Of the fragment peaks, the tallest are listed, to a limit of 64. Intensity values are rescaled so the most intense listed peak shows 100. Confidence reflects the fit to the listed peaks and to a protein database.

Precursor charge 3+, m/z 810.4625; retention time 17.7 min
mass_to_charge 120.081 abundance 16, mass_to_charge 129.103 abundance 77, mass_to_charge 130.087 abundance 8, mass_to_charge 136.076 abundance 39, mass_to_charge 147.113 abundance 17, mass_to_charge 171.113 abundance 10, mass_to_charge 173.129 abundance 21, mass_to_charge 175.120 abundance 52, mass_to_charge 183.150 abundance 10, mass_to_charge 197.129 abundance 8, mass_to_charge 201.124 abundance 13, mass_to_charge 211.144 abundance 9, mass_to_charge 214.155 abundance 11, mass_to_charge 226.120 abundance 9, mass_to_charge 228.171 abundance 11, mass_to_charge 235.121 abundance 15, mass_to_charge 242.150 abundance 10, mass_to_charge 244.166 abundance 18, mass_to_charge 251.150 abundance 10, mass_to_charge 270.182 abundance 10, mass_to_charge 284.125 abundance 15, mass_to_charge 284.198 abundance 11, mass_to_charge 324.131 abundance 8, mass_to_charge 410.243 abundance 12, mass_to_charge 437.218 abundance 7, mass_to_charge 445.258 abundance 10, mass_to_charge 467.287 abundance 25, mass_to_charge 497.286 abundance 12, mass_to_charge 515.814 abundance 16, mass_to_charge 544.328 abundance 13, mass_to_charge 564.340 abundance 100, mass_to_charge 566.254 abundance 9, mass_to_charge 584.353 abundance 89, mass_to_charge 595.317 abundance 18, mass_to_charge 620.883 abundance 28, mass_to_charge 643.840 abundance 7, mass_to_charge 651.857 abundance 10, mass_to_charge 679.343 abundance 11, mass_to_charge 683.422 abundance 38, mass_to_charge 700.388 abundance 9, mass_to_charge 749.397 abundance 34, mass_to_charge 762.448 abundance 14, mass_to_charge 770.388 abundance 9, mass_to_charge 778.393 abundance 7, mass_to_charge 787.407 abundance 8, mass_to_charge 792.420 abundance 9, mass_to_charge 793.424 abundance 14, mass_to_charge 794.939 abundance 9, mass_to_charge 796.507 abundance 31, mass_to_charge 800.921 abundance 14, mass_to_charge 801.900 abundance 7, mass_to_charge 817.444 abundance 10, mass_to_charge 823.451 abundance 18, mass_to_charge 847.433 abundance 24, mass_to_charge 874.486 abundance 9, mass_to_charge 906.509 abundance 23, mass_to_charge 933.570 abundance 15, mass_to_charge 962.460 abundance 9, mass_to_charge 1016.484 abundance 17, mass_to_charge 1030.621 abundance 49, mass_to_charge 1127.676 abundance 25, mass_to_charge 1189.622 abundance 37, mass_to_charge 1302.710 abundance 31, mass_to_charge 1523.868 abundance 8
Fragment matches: y1 (175.120), y5 (584.353), y6 (683.422), y7 (796.507), y8 (933.570), y8²⁺ (467.287), y9 (1030.621), y9²⁺ (515.814), y10 (1127.676), y10²⁺ (564.340), y11²⁺ (620.883), y14 (1523.868), y14²⁺ (762.448), b2 (228.171), b7 (793.424), b8 (906.509), b11 (1189.622), b11²⁺ (595.317), b12 (1302.710), b12²⁺ (651.857), b13²⁺ (700.388), b15²⁺ (817.444), b2-NH3 (211.144), internal VP (197.129), internal PH (235.121), internal HL (251.150), internal PAD (284.125), internal EGH (324.131), internal PPSK (410.243), internal LEGH (437.218), internal LPPH (445.258), internal PPHLV (544.328)
Suggested sequence: VKLEGHELPADLPPHLVPPSKR
ID confidence: 98%
Monoisotopic mass: 2428.3591 Da
Mass error: +2.7 ppm
Bonds covered: 11 of 21

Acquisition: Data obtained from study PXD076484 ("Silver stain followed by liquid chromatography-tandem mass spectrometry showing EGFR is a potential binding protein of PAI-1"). The sample was obtained from Homo sapiens. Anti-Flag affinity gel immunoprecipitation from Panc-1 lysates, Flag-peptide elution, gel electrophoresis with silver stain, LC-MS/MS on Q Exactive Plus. The sample: strain: Panc-1; material: pancreatic ductal adenocarcinoma cells; treatment: pull-down with bait Flag-PAI-1; extract: anti-Flag immunoprecipitate. Protease for the digest: trypsin. Spectra from Q Exactive Plus, fragmentation method HCD.